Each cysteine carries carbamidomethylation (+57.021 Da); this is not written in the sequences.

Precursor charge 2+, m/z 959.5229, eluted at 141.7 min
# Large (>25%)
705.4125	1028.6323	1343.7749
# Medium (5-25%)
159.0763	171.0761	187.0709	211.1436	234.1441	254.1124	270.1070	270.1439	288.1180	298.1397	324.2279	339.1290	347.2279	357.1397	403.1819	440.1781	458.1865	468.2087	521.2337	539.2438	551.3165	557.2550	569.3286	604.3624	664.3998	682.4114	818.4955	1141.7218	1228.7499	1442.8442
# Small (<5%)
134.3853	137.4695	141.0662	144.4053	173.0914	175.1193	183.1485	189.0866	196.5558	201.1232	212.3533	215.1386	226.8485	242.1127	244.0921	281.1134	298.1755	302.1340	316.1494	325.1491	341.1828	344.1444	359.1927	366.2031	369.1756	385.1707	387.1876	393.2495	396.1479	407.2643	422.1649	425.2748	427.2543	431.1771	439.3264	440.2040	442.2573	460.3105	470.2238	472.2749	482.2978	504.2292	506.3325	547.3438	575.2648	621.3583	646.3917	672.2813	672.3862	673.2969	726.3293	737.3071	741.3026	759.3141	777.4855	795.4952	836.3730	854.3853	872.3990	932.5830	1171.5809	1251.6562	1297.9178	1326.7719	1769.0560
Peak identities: 234.1441 -> y2, 347.2279 -> y3, 460.3105 -> y4, 547.3438 -> y5, 604.3624 -> y6, 705.4125 -> y7, 818.4955 -> y8, 1028.6323 -> y10, 1141.7218 -> y11, 1228.7499 -> y12, 1343.7749 -> y13, 672.3862 -> y13^2, 1442.8442 -> y14, 187.0709 -> b2, 288.1180 -> b3, 575.2648 -> b6, 270.1070 -> b3-H2O, 357.1397 -> b4-H2O, 458.1865 -> b5-H2O, 557.2550 -> b6-H2O, 672.2813 -> b7-H2O, 759.3141 -> b8-H2O, 872.3990 -> b9-H2O, 159.0763 -> a2, 171.0761 -> int. TS-H2O, 173.0914 -> int. AT, 183.1485 -> int. LP-CO, 189.0866 -> int. TS, 201.1232 -> int. TV, 211.1436 -> int. LP, 215.1386 -> int. IT, 298.1397 -> int. TVD-H2O, 298.1755 -> int. SLP, 302.1340 -> int. VDS, 316.1494 -> int. TVD, 324.2279 -> int. LPL, 359.1927 -> int. ITGS, 403.1819 -> int. STVD, 425.2748 -> int. PLIT, 482.2978 -> int. PLITG, 569.3286 -> int. PLITGS
Peptide candidates:
  DATSTVDSLPLITGSIISK (0.99)
Mods: none; Elemental formula: C83H144N20O31; Error: +0.3 ppm; Cleavages seen: 14 of 18; Protein's organism: Sparus aurata; Precursor neutral mass: 1917.031 Da

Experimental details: The analysed material came from Sparus aurata. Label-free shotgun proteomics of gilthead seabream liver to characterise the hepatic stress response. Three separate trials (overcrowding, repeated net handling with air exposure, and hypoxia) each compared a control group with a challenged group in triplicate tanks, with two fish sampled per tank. Recorded for this sample: material: liver; trial: net handling; time: 45 days. Protease: trypsin. The instrument in this experiment was Q Exactive.